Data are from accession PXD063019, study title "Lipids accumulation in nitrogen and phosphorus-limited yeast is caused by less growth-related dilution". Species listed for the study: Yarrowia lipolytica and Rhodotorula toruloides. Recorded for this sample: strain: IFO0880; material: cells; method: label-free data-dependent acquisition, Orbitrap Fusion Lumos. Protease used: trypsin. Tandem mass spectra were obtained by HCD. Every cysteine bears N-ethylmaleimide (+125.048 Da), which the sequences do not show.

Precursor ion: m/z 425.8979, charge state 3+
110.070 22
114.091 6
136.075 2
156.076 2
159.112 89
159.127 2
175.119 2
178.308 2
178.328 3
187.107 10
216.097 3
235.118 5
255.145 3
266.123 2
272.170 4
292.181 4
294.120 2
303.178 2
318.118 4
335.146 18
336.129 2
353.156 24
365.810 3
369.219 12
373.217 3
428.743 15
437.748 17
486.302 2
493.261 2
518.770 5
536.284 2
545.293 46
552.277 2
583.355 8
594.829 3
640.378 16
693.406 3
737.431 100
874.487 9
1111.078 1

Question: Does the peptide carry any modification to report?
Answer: Modifications to report: none.

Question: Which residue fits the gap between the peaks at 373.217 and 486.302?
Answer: The spacing comes out at 113.085. That corresponds to leucine or isoleucine (L/I), residue mass 113.084.

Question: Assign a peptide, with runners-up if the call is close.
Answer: SVSQHPGPLTPR, 0.99

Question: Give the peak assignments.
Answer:
- y7, 737.43
- a2, 159.11
- y10^2, 545.29
- internal SQH, 353.16
- Imm-H, 110.07
- internal SQH-H2O, 335.15
- y8^2, 437.75
- y6, 640.38
- y8-H2O^2, 428.74
- y7^2, 369.22
- b2, 187.11
- y8, 874.49
- y5, 583.36
- internal HP, 235.12
- y5^2, 292.18
- y2, 272.17
- internal SQ, 216.10
- y3, 373.22
- y11^2, 594.83
- y2-NH3, 255.15
- y9-NH3^2, 493.26
- y1, 175.12
- y10-H2O^2, 536.28
- y4, 486.30
- internal QH, 266.12

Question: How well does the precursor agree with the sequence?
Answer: theoretical_mz=425.8983; error=-1.0 ppm.

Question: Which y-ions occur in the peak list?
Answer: y1, y2, y3, y4, y5, y6, y7, y8, y10 and y11.

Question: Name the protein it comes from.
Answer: BY PROTMAP: gi|342321232|gb|EGU13166.1| ADP/ATP carrier receptor [Rhodotorula glutinis ATCC 204091] (FGENESH: predicted gene_9.508, A0A0K3CQ54, Rhodotorula toruloides), residues 796 to 807; the same sequence is also encoded elsewhere (other genes: 2).

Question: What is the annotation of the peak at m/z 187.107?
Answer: The ion b2 accounts for m/z 187.107: the first 2 residues (SV), charge 1+.